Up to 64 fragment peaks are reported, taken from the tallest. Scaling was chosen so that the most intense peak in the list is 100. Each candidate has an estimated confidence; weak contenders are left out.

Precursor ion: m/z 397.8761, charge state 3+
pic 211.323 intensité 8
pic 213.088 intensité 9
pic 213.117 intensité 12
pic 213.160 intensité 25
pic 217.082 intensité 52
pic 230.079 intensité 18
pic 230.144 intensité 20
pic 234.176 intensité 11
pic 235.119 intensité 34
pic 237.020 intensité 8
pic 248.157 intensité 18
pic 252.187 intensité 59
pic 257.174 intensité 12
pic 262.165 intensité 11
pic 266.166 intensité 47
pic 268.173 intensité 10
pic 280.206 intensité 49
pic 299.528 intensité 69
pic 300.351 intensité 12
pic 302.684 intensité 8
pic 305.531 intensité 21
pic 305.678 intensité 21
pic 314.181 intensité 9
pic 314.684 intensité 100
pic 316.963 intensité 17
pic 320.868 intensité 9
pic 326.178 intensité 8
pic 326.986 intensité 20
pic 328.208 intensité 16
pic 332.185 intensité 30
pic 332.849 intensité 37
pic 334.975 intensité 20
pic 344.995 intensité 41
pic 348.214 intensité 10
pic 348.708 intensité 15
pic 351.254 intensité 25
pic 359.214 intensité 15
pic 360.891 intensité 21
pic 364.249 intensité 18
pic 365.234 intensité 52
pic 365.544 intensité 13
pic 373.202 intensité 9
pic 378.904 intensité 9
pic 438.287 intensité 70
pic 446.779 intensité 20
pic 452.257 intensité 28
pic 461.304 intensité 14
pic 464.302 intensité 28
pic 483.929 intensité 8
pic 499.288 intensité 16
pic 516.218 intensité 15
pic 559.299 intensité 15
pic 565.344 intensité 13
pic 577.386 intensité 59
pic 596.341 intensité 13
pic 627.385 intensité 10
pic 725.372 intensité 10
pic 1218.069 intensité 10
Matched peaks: y2 252.187, y3 351.254, y4 438.287, y5²⁺ 268.173, b2 248.157, y2-H2O 234.176, y6-H3PO4²⁺ 302.684, b2-H2O 230.144, b5-H3PO4 559.299
Best candidate: DK(+4.03)EIS(+79.97)PSVTK(+4.03)
ID confidence: near certain, 99%
Alternatives: none close
PTMs: a SILAC label on K2, phosphorylation on S5 and a SILAC label on K10 | Molecular formula: C47H75[2H]8N12O21P | Theoretical neutral mass: 1190.6035 Da | Mass error: +2.4 ppm | Matched intensity: 17% | Bond coverage: 5 of 9 | Protein: RING1 and YY1-binding protein (RYBP, Q8N488) | Species: Homo sapiens | Precursor neutral mass: 1190.606 Da | Order taken from the database: D1-K2, E3-S5, T9-K10

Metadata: Sample species: Homo sapiens. Conditions of this sample: strain: Jurkat (CD22BBz CAR clone) co-incubated with NALM6; material: cells; time: 15 min co-incubation; extract: phosphopeptides (TiO2 and Fe-NTA enrichment); fraction: high pH fraction 6. Digest: trypsin. Fragmentation by HCD; spectra measured on Q Exactive HF-X.